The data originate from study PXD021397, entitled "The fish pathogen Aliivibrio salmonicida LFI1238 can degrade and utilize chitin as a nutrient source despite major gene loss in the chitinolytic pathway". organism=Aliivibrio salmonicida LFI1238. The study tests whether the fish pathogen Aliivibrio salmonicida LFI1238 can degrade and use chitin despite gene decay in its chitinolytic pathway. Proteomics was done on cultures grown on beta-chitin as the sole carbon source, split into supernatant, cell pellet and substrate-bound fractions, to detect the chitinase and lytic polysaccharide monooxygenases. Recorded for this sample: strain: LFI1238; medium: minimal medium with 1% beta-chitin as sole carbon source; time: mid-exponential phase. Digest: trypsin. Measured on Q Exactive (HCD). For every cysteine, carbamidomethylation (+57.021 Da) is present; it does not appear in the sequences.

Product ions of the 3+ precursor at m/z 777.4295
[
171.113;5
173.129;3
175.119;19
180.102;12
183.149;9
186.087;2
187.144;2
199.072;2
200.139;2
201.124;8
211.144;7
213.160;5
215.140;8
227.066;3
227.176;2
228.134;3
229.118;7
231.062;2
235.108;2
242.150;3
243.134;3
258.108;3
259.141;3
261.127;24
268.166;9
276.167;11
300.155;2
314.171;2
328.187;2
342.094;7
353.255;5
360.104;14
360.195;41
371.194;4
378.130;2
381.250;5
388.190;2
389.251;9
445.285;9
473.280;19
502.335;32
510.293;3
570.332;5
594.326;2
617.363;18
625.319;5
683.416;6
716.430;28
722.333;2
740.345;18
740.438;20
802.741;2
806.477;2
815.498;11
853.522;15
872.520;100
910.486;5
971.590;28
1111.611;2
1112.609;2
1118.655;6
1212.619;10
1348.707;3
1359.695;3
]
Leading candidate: IM(ox)VLPIGIEDDFVGVVDLLTR
ID confidence: 0.99
Mods: oxidation on M2
Monoisotopic mass: 2329.2603 Da
Bonds covered: 18 of 20
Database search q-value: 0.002
From protein: Elongation factor G (fusA, B6ENH1)
Protein's organism: Aliivibrio salmonicida
Specificity: one end was not made by the enzyme
Residues the ladder does not order: I1-M2
Ion assignments: 175.119 (y1) | 276.167 (y2) | 389.251 (y3) | 502.335 (y4) | 617.363 (y5) | 716.430 (y6) | 815.498 (y7) | 872.520 (y8) | 971.590 (y9) | 1118.655 (y10) | 1348.707 (y12) | 261.127 (b2) | 360.195 (b3) | 473.280 (b4) | 570.332 (b5) | 683.416 (b6) | 740.438 (b7) | 853.522 (b8) | 1212.619 (b11) | 1359.695 (b12) | 259.141 (y2-NH3) | 445.285 (a4) | 171.113 (internal-IG) | 183.149 (internal-LP-CO) | 187.144 (internal-LT-CO) | 201.124 (internal-DL-CO) | 211.144 (internal-LP) | 213.160 (internal-VL) | 215.140 (internal-LT) | 227.176 (internal-LL) | 229.118 (internal-DL) | 231.062 (internal-DD) | 243.134 (internal-IE) | 268.166 (internal-PIG) | 300.155 (internal-GIE) | 314.171 (internal-VVD) | 328.187 (internal-VDL) | 342.094 (internal-EDD-H2O) | 360.104 (internal-EDD) | 371.194 (internal-GVVD) | 378.130 (internal-DDF) | 381.250 (internal-LPIG) | 510.293 (internal-PIGIE) | 625.319 (internal-PIGIED)